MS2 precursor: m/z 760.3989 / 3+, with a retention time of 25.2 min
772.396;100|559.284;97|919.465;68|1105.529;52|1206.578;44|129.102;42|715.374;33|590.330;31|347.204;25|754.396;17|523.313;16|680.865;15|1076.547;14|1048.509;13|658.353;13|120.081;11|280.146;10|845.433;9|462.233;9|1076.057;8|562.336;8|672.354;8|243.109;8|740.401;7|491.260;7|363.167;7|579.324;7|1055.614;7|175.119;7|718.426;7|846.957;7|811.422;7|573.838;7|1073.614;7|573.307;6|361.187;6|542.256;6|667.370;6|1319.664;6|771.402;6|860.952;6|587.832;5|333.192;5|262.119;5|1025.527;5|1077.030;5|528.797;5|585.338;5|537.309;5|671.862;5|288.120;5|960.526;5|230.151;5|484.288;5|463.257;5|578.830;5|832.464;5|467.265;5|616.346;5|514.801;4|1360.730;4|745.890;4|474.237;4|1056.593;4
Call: KTNFVKNQLTGEFGGVPDTAR
P(correct): 0.99
Competing matches: none in contention
Mods: none | Formula: C100H159N29O32 | Calculated monoisotopic mass: 2278.1706 Da | Error: +1.9 ppm | Share of listed intensity explained: 83% | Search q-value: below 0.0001 | Organism: Cellulophaga lytica | Observed mass: 2278.175 Da
Assignments:
772.396;100 <y8>|559.284;97 <y5>|919.465;68 <y9>|1105.529;52 <y11>|1206.578;44 <y12>|129.102;42 <unknown>|715.374;33 <y7>|590.330;31 <b5>|347.204;25 <y3>|754.396;17 <b13^2>|523.313;16 <unknown>|680.865;15 <b12^2>|1076.547;14 <unknown>|1048.509;13 <y10>|658.353;13 <y6>|120.081;11 <F immonium>|280.146;10 <y5^2>|845.433;9 <y16^2>|462.233;9 <y4>|1076.057;8 <unknown>|562.336;8 <a5>|672.354;8 <b12-NH3^2>|243.109;8 <internal NQ>|740.401;7 <unknown>|491.260;7 <b4>|363.167;7 <internal TNF>|579.324;7 <b10-NH3^2>|1055.614;7 <unknown>|175.119;7 <y1>|718.426;7 <b6>|846.957;7 <unknown>|811.422;7 <b15^2>|573.838;7 <unknown>|1073.614;7 <b9>|573.307;6 <b5-NH3>|361.187;6 <internal NFV>|542.256;6 <y5-NH3>|667.370;6 <unknown>|1319.664;6 <y13>|771.402;6 <unknown>|860.952;6 <b16^2>|587.832;5 <b10^2>|333.192;5 <unknown>|262.119;5 <internal NF>|1025.527;5 <y19^2>|1077.030;5 <unknown>|528.797;5 <b9-NH3^2>|585.338;5 <unknown>|537.309;5 <b9^2>|671.862;5 <b12-H2O^2>|288.120;5 <internal TGE>|960.526;5 <b8>|230.151;5 <b2>|484.288;5 <internal KNQL>|463.257;5 <unknown>|578.830;5 <b10-H2O^2>|832.464;5 <b7>|467.265;5 <unknown>|616.346;5 <b11^2>|514.801;4 <unknown>|1360.730;4 <b12>|745.890;4 <b13-NH3^2>|474.237;4 <b4-NH3>|1056.593;4 <b9-NH3>

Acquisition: Species listed for the study: Cellulophaga lytica and Pseudosulfitobacter pseudonitzschiae. For digestion, trypsin was used. How were the spectra acquired? On Orbitrap Exploris 480, using HCD.